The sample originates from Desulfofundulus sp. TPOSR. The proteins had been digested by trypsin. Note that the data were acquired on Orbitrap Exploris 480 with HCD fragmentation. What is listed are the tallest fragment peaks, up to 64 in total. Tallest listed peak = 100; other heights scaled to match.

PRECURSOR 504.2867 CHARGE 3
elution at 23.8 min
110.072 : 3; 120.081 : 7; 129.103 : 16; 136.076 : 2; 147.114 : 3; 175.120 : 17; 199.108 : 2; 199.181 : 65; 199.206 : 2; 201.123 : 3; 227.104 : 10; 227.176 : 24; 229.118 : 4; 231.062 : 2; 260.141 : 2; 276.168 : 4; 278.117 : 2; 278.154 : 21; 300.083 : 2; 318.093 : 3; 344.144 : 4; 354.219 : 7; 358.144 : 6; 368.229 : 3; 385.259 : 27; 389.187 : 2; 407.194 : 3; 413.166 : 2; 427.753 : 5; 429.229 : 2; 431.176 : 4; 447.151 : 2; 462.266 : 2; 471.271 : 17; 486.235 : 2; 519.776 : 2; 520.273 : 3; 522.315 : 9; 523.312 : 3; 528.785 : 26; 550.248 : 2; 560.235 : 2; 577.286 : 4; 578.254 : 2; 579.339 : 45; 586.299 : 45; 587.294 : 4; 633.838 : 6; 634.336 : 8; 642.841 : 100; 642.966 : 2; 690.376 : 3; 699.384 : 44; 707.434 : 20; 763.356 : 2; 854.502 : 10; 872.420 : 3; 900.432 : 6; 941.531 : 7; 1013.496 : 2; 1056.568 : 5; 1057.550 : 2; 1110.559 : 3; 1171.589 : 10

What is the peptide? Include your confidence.
ILLDDSFKGHPLR (prob. 0.99)

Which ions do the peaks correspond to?
110.072 immonium H, 120.081 immonium F, 175.120 y1+, 199.181 a2+, 201.123 LD-CO internal, 227.176 b2+, 229.118 LD internal, 231.062 DD internal, 300.083 DDS-H2O internal, 318.093 DDS internal, 344.144 LDD internal, 354.219 y6++, 368.229 y3-NH3+, 385.259 y3+, 427.753 y7++, 431.176 LDDS internal, 462.266 y8-H2O++, 471.271 y8++, 519.776 y9-H2O++, 520.273 y9-NH3++, 522.315 y4+, 528.785 y9++, 579.339 y5+, 586.299 y10++, 633.838 y11-H2O++, 634.336 y11-H2O++ iso1, 642.841 y11++, 690.376 y12-H2O++, 699.384 y12++, 707.434 y6+, 854.502 y7+, 941.531 y8+, 1056.568 y9+, 1171.589 y10+

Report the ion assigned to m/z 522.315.
At m/z 522.315: y4+, corresponding to the last 4 residues (HPLR), charge 1+.

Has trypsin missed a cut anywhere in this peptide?
Missed cleavages: 1; C-terminal to K8.